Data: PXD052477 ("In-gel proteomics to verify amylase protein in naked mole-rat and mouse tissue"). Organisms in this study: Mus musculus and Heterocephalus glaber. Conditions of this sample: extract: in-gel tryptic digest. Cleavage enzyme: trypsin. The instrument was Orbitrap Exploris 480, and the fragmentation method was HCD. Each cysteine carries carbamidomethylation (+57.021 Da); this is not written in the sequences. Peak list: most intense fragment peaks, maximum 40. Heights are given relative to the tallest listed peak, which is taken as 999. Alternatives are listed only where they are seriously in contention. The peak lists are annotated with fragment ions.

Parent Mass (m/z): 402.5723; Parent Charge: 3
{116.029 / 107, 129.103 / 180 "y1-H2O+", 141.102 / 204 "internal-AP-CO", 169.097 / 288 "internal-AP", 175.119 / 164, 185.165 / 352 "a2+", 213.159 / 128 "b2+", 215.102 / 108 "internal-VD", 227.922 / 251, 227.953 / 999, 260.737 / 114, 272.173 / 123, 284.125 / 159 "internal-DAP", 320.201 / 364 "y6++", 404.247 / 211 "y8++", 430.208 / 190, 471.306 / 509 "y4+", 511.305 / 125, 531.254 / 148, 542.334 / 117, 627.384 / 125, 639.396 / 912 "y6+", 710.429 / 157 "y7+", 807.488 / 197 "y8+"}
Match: LVDAPAPAPARK - 99%
Formula: C54H92N16O15
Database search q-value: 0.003
Protein: Synapsin-2 (Syn2, A0AAX6QK57)
Taxon: Heterocephalus glaber
Termini: one end was not made by the enzyme